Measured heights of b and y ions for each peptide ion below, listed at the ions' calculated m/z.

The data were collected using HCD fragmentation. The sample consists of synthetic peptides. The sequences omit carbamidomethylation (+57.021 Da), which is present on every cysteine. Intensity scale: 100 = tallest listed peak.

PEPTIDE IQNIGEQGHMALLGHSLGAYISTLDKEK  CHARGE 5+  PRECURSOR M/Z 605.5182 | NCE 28
147.113 11 y1
242.150 74 b2
356.193 24 b3
367.208 8 y6(2+)
404.250 5 y3
410.724 22 y7(2+)
467.266 9 y8(2+)
519.277 20 y4
521.279 8 y14(3+)
540.286 7 y15(3+)
548.798 6 y9(2+)
632.361 19 y5
639.354 6 y18(3+)
643.332 25 b19(3+)
712.885 18 y13(2+)
731.877 9 b14(2+)
733.409 21 y6
747.728 13 y21(3+)
790.414 11 y22(3+)
809.925 17 y15(2+)
820.441 56 y7
843.923 14 b16(2+)
852.436 100 y24(3+)
866.467 11 y16(2+)
933.525 8 y8
964.494 19 b19(2+)

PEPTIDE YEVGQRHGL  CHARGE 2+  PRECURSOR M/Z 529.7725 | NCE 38
132.102 3 y1
189.123 5 y2
293.113 64 b2
305.675 1 y5(2+)
326.182 19 y3
334.185 10 y6(2+)
383.720 18 y7(2+)
392.182 2 b3
435.714 1 b7(2+)
448.241 5 y8(2+)
449.203 1 b4
464.225 2 b8(2+)
482.283 9 y4
610.342 11 y5
667.363 100 y6
733.363 5 b6
766.432 99 y7
870.422 1 b7
895.474 30 y8

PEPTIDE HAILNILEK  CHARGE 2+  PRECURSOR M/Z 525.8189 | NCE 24
147.113 20 y1
209.103 85 b2
276.155 22 y2
322.187 20 b3
331.703 6 b6(2+)
388.245 7 b7(2+)
389.239 6 y3
435.271 7 b4
502.324 3 y4
549.314 9 b5
616.366 8 y5
662.398 29 b6
729.451 31 y6
775.482 25 b7
842.535 100 y7
904.525 26 b8
913.572 64 y8

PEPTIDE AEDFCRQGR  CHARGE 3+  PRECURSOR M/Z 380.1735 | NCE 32
175.119 25 y1
201.087 12 b2
232.140 16 y2
258.654 6 y4(2+)
316.114 1 b3
338.669 14 y5(2+)
360.199 16 y3
412.203 100 y6(2+)
469.717 94 y7(2+)
534.238 45 y8(2+)

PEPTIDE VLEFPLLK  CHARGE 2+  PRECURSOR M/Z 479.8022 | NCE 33
147.113 27 y1
213.160 52 b2
260.197 23 y2
470.334 71 y4
617.402 50 y5
746.445 100 y6
859.529 46 y7

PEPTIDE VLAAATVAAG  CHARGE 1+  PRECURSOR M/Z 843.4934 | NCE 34
147.076 5 y2
213.160 55 b2
218.114 10 y3
284.197 100 b3
317.182 2 y4
355.234 92 b4
426.271 56 b5
527.319 42 b6
626.387 16 b7
697.424 7 b8

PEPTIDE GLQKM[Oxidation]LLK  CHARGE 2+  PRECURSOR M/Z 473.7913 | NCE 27
147.113 100 y1
171.113 29 b2
260.197 24 y2
299.171 9 b3
324.709 4 y5(2+)
344.197 5 b6(2+)
373.281 6 y3
388.739 28 y6(2+)
520.316 16 y4
574.302 10 b5
648.411 36 y5
687.386 29 b6
776.470 49 y6
800.470 26 b7

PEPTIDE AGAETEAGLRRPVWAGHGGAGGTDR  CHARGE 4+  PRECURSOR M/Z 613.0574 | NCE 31
129.066 15 b2
175.119 33 y1
200.103 10 b3
345.662 3 y8(2+)
414.191 17 y9(2+)
442.702 3 y10(2+)
448.215 12 y4
505.237 58 y5
556.794 19 b11(2+)
576.274 22 y6
587.304 39 b17(3+)
606.312 44 b18(3+)
607.319 22 y18(3+)
625.319 63 b19(3+)
630.998 11 y19(3+)
633.295 42 y7
648.998 25 b20(3+)
668.005 6 b21(3+)
669.321 14 y14(2+)
674.012 8 y20(3+)
687.012 4 b22(3+)
690.317 95 y8
707.695 22 y21(3+)
750.709 28 y22(3+)
759.037 21 b24(3+)
774.388 41 y23(3+)
783.413 8 b15(2+)
793.395 68 y24(3+)
811.924 100 b16(2+)
880.453 23 b17(2+)

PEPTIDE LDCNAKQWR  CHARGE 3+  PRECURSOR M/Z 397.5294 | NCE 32
175.119 29 y1
229.118 7 b2
309.180 6 y4(2+)
344.698 10 y5(2+)
361.198 48 y2
401.720 19 y6(2+)
481.735 78 y7(2+)
489.257 86 y3
539.248 100 y8(2+)
617.352 74 y4
688.389 69 y5
802.432 78 y6

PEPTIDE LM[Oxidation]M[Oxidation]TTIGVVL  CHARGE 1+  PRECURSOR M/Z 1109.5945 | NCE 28
261.127 47 b2
408.162 69 b3
509.210 66 b4
610.258 92 b5
723.342 68 b6
780.363 51 b7
879.431 100 b8
978.500 72 b9

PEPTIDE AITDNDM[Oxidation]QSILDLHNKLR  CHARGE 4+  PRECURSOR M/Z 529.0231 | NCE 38
175.119 57 y1
185.128 45 b2
286.176 4 b3
288.203 14 y2
334.204 52 y5(2+)
390.746 63 y6(2+)
401.203 4 b4
416.298 23 y3
448.259 39 y7(2+)
504.801 50 y8(2+)
530.341 100 y4
561.343 14 y9(2+)
604.859 27 y10(2+)
667.400 70 y5
668.888 5 y11(2+)
780.484 56 y6
895.511 68 y7
1008.595 56 y8
1121.679 11 y9
1208.711 13 y10

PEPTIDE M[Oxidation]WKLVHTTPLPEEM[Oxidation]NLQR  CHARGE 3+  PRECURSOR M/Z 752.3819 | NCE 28
175.119 11 y1
334.122 6 b2
406.218 9 b6(2+)
456.742 16 b7(2+)
507.266 19 b8(2+)
516.743 90 y8(2+)
612.334 26 b10(2+)
621.811 15 y10(2+)
672.335 7 y11(2+)
674.369 7 b5
806.383 10 y6
811.428 14 b6
912.476 6 b7
935.425 7 y7
961.512 9 y16(2+)
1013.524 17 b8
1032.478 100 y8
1145.562 8 y9
1223.661 9 b10
1242.615 39 y10

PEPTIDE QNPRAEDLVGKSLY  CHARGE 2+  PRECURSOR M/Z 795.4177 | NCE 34
182.081 16 y1
243.109 10 b2
295.165 8 y2
340.162 1 b3
406.188 10 b7(2+)
462.730 11 b8(2+)
496.263 8 b4
510.292 11 y4
540.775 1 b10(2+)
567.314 17 y5
604.823 4 b11(2+)
648.339 73 b12(2+)
696.342 14 b6
704.881 16 b13(2+)
811.369 100 b7
924.453 60 b8
1023.522 80 b9
1023.536 80 y9
1080.543 61 b10
1208.638 18 b11
1347.727 6 y12